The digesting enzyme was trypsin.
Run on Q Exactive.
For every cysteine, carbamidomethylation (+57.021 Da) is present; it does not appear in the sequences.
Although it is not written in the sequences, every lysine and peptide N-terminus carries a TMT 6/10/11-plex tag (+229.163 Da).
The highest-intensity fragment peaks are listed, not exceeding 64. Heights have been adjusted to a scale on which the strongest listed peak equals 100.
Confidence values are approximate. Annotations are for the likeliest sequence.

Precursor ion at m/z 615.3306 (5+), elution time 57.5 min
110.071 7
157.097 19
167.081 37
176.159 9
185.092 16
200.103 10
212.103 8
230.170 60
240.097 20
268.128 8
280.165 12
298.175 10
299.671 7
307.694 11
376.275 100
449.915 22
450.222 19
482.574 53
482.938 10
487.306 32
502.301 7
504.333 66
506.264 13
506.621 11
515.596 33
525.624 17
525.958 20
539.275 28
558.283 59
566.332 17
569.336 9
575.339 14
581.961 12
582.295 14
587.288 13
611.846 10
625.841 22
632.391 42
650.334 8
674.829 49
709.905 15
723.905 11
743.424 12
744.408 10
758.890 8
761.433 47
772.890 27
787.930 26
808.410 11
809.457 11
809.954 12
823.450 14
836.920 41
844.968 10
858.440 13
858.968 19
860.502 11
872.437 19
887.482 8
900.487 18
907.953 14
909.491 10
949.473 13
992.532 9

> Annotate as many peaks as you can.
376.275 [y1 +K]; 504.333 [y2 +Q]; 632.391 [y3 +Q]; 761.433 [y4 +E]; 860.502 [y5 +V]; 858.440 [y22+++]; 674.829 [b9++]; 450.222 [b9+++]; 482.574 [b10+++ +P]; 772.890 [b11++ +V]; 515.596 [b11+++]; 808.410 [b12++ +A]; 539.275 [b12+++]; 836.920 [b13++ +G]; 558.283 [b13+++]; 872.437 [b14++ +A]; 581.961 [b14+++]; 907.953 [b15++ +A]; 743.424 [y4-H2O]; 744.408 [y4-NH3]; 569.336 [b3-H3PO4]; 625.841 [b9-H3PO4++]; 723.905 [b11-H3PO4++]; 787.930 [b13-H3PO4++]; 823.450 [b14-H3PO4++]; 858.968 [b15-H3PO4++]; 909.491 [b16-H3PO4++]; 949.473 [b16-H2O++]; 157.097 [PS-CO internal]; 167.081 [PS-H2O internal]; 185.092 [PS internal]; 200.103 [AGA internal]; 280.165 [PSL-H2O internal]; 298.175 [PSL internal]; 230.170 [whole tag]; 582.295 [b14+++ isotope]

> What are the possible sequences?
* RNS(+79.97)VERPAEPVAGAATPSLVEQQK, 99%